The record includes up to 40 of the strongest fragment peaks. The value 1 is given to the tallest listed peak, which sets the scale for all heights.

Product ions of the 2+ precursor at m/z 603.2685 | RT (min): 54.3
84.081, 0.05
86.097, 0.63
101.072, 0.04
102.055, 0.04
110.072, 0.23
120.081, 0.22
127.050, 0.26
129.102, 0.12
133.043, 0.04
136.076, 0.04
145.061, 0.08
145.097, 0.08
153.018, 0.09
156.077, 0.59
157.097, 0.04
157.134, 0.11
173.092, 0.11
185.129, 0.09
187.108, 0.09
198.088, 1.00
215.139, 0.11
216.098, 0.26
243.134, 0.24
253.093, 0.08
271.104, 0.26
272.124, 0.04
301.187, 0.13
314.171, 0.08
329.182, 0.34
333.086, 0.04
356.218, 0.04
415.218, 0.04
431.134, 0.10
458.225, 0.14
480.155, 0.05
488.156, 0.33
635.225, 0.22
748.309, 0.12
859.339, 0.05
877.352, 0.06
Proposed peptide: (carb)-TALELFGC(cam)DH, 0.90
Modifications: carbamylation on the N-terminus and carbamidomethylation on C8; Bond coverage: 9 of 9; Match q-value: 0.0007
Fragment matches: 156.077: y1; 271.104: y2; 431.134: y3; 488.156: y4; 635.225: y5; 748.309: y6; 877.352: y7; 145.061: b1; 216.098: b2; 329.182: b3; 458.225: b4; 253.093: y2-H2O; 859.339: y7-H2O; 198.088: b2-H2O; 301.187: a3; 157.134: internal AL-CO; 185.129: internal AL; 215.139: internal LE-CO; 243.134: internal LE; 314.171: internal ALE; 333.086: internal GC(cam)D; 356.218: internal LEL; 480.155: internal FGC(cam)D; 86.097: Imm-L/I; 102.055: Imm-E; 110.072: Imm-H; 120.081: Imm-F; 133.043: Imm-C(cam)

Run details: Protease for the digest: trypsin. For these measurements the instrument was Q Exactive and fragmentation was done by HCD.